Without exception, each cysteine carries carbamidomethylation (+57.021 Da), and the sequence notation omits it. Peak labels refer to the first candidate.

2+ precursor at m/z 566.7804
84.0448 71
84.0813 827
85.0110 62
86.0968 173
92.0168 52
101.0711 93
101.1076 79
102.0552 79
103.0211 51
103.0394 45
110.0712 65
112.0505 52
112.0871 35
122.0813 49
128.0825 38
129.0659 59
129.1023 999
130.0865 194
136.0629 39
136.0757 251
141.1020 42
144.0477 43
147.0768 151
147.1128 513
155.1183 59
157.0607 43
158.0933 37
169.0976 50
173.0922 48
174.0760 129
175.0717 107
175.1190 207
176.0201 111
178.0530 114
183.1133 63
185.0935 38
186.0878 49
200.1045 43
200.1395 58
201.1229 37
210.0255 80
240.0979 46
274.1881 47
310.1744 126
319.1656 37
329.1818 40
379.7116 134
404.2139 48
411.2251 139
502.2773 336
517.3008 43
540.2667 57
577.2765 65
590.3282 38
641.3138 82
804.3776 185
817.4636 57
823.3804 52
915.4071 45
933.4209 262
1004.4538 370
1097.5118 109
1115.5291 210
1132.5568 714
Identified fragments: 84.0448 imm(E-H2O), 84.0813 imm(K-NH3), 101.1076 a(1), 102.0552 imm(E), 129.1023 y(1)-H2O, 130.0865 y(1)-NH3, 136.0757 imm(Y), 147.1128 y(1), 183.1133 b(2)-NH3, 200.1395 b(2), 310.1744 y(2), 329.1818 b(3), 411.2251 y(3), 540.2667 y(4), 641.3138 y(5), 804.3776 y(6), 823.3804 b(7), 915.4071 y(7)-H2O, 933.4209 y(7), 1004.4538 y(8), 1132.5568 prec
Peptide call: KAEYTETYK 0.99
Mods: none
Molecular formula: C51H77N11O18
Monoisotopic mass: 1131.5448 Da
Mass error: +1.3 ppm
Share of listed intensity explained: 61%
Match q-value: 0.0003
Protein match: Intrastrand cross-link recognition protein (IXR1, P33417)
Residues: 480-488
Observed mass: 1131.546 Da
Residues whose order the peaks leave open: none

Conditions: The study's record names Chlamydomonas reinhardtii and Saccharomyces cerevisiae. Experimental condition: material: cell lysate; medium: full medium with 2% glucose; extract: GFP-Trap co-immunoprecipitation, on-bead tryptic digest. Digestion of the proteins employed trypsin. Tandem mass spectra were obtained on Q Exactive HF. Note that fragments of known charge are reported as if singly charged.